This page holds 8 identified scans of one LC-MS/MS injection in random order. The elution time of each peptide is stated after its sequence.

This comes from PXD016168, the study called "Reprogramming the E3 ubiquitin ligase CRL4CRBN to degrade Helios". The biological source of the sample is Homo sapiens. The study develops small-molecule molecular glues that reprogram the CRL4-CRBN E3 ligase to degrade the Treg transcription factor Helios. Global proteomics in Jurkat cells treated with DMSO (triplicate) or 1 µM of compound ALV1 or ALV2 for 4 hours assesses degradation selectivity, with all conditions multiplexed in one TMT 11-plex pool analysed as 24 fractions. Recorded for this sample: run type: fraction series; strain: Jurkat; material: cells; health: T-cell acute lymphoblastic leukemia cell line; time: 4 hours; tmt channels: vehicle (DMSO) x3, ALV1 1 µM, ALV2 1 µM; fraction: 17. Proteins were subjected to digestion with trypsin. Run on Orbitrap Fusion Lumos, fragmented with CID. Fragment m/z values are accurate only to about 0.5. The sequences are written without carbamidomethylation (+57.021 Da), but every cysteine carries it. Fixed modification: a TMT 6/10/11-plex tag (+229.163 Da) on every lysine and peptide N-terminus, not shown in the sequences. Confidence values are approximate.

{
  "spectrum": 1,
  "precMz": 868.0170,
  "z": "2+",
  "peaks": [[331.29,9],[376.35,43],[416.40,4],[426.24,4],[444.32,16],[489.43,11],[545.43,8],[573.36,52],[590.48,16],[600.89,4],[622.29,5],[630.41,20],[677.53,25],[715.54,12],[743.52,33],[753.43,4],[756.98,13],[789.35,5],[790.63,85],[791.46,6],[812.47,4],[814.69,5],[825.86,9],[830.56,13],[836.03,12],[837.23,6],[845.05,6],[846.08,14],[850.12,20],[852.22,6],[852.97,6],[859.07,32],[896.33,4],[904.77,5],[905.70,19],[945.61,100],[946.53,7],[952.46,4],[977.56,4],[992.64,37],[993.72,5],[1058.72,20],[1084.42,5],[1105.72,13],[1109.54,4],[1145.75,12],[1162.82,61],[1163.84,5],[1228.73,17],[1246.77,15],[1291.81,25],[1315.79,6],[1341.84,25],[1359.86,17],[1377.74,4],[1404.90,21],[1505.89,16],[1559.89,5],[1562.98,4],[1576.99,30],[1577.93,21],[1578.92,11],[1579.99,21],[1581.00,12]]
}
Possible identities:
- TLEGLSDLSTIK (99%)
What each peak is:
b1 331.29
y1 376.35
a2 416.40
b2-18 426.24
b2 444.32
y2 489.43
a3 545.43
b3 573.36
y3 590.48
b4 630.41
y4 677.53
a5 715.54
b5 743.52
y5 790.63
y5 13C 791.46
b6-18 812.47
b6 830.56
precursor-18^2+ 859.07
y6 905.70
b7 945.61
b7 13C 946.53
y7 992.64
y7 13C 993.72
b8 1058.72
y8 1105.72
b9 1145.75
y9 1162.82
y9 13C 1163.84
b10-18 1228.73
b10 1246.77
y10 1291.81
b11-18 1341.84
b11 1359.86
y11 1404.90
tR = 153.0 min

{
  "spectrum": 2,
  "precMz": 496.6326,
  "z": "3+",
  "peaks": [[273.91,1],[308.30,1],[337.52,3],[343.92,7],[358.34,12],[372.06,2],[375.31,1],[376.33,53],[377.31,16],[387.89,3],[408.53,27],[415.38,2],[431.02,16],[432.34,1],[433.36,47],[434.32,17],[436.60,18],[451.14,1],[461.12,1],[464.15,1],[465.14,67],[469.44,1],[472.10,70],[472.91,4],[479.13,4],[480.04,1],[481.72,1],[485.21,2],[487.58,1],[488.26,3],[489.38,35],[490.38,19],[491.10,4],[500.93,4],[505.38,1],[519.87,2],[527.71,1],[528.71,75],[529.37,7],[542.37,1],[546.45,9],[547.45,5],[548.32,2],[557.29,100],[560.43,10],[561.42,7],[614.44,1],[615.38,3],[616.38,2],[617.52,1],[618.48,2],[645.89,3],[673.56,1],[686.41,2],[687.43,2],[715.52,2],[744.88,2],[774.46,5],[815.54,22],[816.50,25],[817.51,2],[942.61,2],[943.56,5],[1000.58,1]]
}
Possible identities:
- AEALQEALGK (99%)
What each peak is:
y1-18 358.34
y1 376.33
y1 13C 377.31
y2 433.36
y2 13C 434.32
b6^2+ 436.60
b7^2+ 472.10
b8^2+ 528.71
y3-17 529.37
y3 546.45
b9^2+ 557.29
b7 942.61
tR = 105.5 min

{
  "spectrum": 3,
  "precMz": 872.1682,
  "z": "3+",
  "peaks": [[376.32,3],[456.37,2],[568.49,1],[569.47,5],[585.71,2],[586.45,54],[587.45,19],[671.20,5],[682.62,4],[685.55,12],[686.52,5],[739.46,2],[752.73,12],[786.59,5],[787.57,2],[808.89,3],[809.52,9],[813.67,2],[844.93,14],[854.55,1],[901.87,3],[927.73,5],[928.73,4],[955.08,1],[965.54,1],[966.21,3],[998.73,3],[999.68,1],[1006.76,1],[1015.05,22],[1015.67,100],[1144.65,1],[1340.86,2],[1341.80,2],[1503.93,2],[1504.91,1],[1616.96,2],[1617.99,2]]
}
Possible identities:
- VGTVVTPDNDIYIAGGQVPLK (99%)
What each peak is:
y1 376.32
b4 or y3 586.45
b11^2+ 671.20
y4 or b5 685.55
b12^2+ 752.73
b6 786.59
b6 13C 787.57
y5 813.67
b14^2+ 844.93
b16^2+ 901.87
y7 927.73
y7 13C 928.73
b18^2+ or y17^2+ 1015.05
b11 1340.86
b11 13C 1341.80
b12 1503.93
b12 13C 1504.91
tR = 179.2 min

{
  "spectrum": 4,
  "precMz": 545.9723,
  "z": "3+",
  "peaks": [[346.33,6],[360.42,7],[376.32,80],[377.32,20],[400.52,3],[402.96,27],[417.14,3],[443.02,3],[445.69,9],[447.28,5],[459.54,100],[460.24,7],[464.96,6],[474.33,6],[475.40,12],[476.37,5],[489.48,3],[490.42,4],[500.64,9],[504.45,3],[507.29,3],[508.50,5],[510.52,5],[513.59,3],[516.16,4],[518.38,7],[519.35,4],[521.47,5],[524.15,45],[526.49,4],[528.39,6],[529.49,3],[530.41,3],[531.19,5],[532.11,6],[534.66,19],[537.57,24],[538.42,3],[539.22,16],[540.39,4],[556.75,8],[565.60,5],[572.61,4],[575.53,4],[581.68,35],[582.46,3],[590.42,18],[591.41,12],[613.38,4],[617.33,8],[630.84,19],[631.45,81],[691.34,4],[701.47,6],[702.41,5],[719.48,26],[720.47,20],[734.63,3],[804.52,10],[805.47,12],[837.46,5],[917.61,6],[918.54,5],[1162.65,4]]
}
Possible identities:
- DAQM[Oxidation]LIEDVK (99%)
What each peak is:
y1 376.32
y1 13C 377.32
b5^2+ 402.96
b6^2+ 459.54
y2 475.40
y2 13C 476.37
b7^2+ 524.15
b8^2+ 581.68
y3 590.42
b9^2+ 630.84
b4 691.34
y4-18 701.47
y4 719.48
b5 804.52
b6 917.61
tR = 117.7 min

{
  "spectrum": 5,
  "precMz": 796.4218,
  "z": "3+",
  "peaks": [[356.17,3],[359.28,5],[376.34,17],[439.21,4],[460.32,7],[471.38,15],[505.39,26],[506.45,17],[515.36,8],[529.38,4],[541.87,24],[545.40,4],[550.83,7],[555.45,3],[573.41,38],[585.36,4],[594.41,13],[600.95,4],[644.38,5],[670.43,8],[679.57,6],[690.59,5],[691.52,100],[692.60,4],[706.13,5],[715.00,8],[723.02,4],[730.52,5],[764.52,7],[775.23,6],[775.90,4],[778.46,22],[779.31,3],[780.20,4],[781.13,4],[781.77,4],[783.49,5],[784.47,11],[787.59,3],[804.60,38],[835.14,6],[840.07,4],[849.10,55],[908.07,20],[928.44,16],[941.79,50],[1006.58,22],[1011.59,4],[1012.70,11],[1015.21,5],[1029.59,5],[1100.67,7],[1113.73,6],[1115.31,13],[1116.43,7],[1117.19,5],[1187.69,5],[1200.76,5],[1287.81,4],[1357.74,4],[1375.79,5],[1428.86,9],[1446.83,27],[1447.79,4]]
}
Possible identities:
- ETIPEETASSTAHLWEK (99%)
What each peak is:
b1 359.28
y1 376.34
b2 460.32
y5^2+ 471.38
y2 505.39
b8-18^2+ 541.87
a3 545.40
b3-18 555.45
b3 573.41
b9-18^2+ 585.36
b9^2+ 594.41
y8^2+ 600.95
y9^2+ 644.38
b4 670.43
y3 691.52
y3 13C 692.60
b12-18^2+ 715.00
y11^2+ 730.52
b13-18^2+ 783.49
y4-17 787.59
y4 804.60
b14-18^2+ 840.07
b14^2+ 849.10
y14^2+ 908.07
b6 928.44
y5 941.79
b7-18 1011.59
y6 1012.70
y16^2+ 1015.21
b7 1029.59
b8 1100.67
y7 1113.73
b9 1187.69
y8 1200.76
y9 1287.81
b11-18 1357.74
b11 1375.79
b12-18 1428.86
b12 1446.83
b12 13C 1447.79
tR = 112.6 min

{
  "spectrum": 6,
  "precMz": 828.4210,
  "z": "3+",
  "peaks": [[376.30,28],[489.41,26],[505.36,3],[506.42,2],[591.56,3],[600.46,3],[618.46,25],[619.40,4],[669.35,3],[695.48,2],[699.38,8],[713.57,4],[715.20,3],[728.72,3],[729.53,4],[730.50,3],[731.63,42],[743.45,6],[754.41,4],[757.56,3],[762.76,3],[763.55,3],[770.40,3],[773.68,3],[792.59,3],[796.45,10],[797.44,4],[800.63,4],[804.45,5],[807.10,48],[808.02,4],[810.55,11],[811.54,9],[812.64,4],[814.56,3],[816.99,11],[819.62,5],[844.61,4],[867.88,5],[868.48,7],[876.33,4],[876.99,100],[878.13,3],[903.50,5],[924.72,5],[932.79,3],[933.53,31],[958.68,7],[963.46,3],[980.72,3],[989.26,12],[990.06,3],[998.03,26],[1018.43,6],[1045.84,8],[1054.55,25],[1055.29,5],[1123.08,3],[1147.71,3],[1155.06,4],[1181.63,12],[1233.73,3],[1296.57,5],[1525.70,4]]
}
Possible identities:
- DNGNLCDYDTQNILELK (99%)
What each peak is:
y1 376.30
y2 489.41
y3-18 600.46
y3 618.46
y3 13C 619.40
b10^2+ 699.38
y4-18 713.57
y4 731.63
b5 743.45
b11-18^2+ 754.41
b11^2+ 763.55
y5 844.61
b13^2+ 876.99
b6 903.50
b14^2+ 933.53
y6 958.68
b15-18^2+ 989.26
b15^2+ 998.03
b7 1018.43
b16-18^2+ 1045.84
b16^2+ 1054.55
b8 1181.63
b9 1296.57
b11 1525.70
tR = 154.3 min

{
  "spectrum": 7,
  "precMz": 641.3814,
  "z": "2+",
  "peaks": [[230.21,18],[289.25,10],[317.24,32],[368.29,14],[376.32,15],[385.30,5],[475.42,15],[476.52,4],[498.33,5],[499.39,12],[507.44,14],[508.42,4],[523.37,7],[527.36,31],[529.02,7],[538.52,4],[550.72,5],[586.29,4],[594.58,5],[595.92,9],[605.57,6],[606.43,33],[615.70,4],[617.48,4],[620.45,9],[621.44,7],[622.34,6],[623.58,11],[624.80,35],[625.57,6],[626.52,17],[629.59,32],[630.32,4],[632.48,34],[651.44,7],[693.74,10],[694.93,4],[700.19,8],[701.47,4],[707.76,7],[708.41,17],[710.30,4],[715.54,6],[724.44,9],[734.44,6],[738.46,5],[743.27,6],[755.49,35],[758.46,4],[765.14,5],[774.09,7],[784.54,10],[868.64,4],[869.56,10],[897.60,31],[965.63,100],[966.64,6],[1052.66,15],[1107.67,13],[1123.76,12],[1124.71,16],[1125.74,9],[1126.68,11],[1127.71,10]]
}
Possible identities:
- SPIPCLPLR (99%)
What each peak is:
a1 289.25
b1 317.24
y3-17 368.29
y3 385.30
y4 498.33
a3 499.39
b3 527.36
b4-18 606.43
precursor-18^2+ 632.48
y6-17 738.46
y6 755.49
b5 784.54
y7 868.64
a6 869.56
b6 897.60
y8 965.63
b8 1107.67
tR = 124.3 min

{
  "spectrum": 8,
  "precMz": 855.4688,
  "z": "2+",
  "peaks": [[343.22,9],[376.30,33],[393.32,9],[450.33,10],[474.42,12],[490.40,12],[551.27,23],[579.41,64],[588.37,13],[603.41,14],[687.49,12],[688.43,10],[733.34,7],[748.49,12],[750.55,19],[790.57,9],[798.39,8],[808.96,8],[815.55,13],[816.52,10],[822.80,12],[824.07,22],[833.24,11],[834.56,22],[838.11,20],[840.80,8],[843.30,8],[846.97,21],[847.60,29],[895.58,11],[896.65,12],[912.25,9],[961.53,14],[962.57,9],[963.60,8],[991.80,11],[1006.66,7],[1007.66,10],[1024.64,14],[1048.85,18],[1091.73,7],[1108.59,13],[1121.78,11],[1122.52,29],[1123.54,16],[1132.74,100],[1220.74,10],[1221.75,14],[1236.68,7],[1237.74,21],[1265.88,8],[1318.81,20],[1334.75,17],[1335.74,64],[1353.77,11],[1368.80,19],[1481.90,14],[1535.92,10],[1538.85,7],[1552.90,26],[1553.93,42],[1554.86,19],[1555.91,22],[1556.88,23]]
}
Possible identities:
- LMNVQFQEDK (99%)
What each peak is:
b1 343.22
y1 376.30
b2 474.42
b3 588.37
y3-17 603.41
b4 687.49
y4 748.49
b5-17 798.39
b5 815.55
y5 895.58
y6-17 1006.66
y7 1122.52
y7 13C 1123.54
y8 1236.68
b9 1334.75
tR = 114.0 min